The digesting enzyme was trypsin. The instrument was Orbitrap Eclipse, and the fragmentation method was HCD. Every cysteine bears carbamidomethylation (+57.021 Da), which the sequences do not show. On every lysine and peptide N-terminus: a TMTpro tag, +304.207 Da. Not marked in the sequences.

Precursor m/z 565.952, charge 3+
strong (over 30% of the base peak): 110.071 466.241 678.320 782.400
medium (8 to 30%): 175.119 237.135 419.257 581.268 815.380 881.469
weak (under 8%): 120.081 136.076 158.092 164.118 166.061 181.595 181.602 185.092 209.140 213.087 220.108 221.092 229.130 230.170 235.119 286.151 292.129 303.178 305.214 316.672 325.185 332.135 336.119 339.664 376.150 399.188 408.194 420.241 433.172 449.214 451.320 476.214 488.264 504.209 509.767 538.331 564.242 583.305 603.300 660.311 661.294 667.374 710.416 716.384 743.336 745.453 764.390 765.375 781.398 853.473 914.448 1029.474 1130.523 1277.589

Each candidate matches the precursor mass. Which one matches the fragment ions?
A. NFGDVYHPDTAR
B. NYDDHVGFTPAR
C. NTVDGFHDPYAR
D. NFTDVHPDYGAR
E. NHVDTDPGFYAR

Option: D; peptide: NFTDVHPDYGAR. Per candidate, the matched b and y ions number 4 for A, 3 for B, 3 for C, 17 for D and 3 for E.

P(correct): 99%
Fragment annotation:
immonium H 110.07
immonium F 120.08
immonium Y 136.08
y1-NH3 158.09
y1 175.12
internal PD-CO 185.09
internal VH-CO 209.14
internal PD 213.09
internal YG 221.09
y2-NH3 229.13
internal HP 235.12
internal VH 237.14
y3-NH3 286.15
internal YGA 292.13
y3 303.18
tag ion 305.21
internal DYG 336.12
y6²⁺ 339.66
internal PDY 376.15
y7-H2O²⁺ 399.19
y7²⁺ 408.19
b1 419.26
internal PDYG 433.17
y4-NH3 449.21
y4 466.24
internal PDYGA 504.21
b6²⁺ 509.77
a2 538.33
y5-NH3 564.24
y5 581.27
y6-H2O 660.31
y6-NH3 661.29
b3 667.37
y6 678.32
b4-H2O 764.39
b4-NH3 765.38
b4 782.40
y7 815.38
a5 853.47
b5 881.47
y8 914.45
y9 1029.47
y10 1130.52
y11 1277.59